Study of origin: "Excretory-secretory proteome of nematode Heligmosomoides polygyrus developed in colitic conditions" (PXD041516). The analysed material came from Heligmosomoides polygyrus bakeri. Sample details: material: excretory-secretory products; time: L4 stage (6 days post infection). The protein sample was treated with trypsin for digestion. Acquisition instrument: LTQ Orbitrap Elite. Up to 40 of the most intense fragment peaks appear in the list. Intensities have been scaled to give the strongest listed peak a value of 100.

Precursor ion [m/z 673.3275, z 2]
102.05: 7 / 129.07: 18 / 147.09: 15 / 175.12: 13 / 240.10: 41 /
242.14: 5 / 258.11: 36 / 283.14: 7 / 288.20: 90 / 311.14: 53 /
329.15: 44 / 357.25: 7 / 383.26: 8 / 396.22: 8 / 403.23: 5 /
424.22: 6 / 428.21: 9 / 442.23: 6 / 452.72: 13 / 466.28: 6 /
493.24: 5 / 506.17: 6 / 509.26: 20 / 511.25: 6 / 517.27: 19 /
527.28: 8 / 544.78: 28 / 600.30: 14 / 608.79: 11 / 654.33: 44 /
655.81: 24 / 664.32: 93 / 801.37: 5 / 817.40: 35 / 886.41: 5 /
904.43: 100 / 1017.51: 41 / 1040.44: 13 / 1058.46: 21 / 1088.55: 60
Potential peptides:
1. EQALSYHNDLR (confidence 0.99)
Modified residues: none
Molecular formula: C57H88N18O20
Monoisotopic mass: 1344.6422 Da
Matched intensity: 85%
Bond coverage: 9 of 10
Taxon: Heligmosomoides polygyrus
Neutral mass: 1344.640 Da
Fragment assignments:
102.05  a(1)
175.12  y(1)
240.10  b(2)-H2O
258.11  b(2)
288.20  y(2)
311.14  b(3)-H2O
329.15  b(3)
403.23  y(3)
424.22  b(4)-H2O
442.23  b(4)
452.72  y(7) 2+
509.26  y(8) 2+
511.25  b(5)-H2O
517.27  y(4)
544.78  y(9) 2+
600.30  y(10)-NH3 2+
654.33  y(5)
664.32  precursor-H2O 2+
817.40  y(6)
886.41  y(7)-H2O
904.43  y(7)
1017.51  y(8)
1040.44  b(9)-H2O
1058.46  b(9)
1088.55  y(9)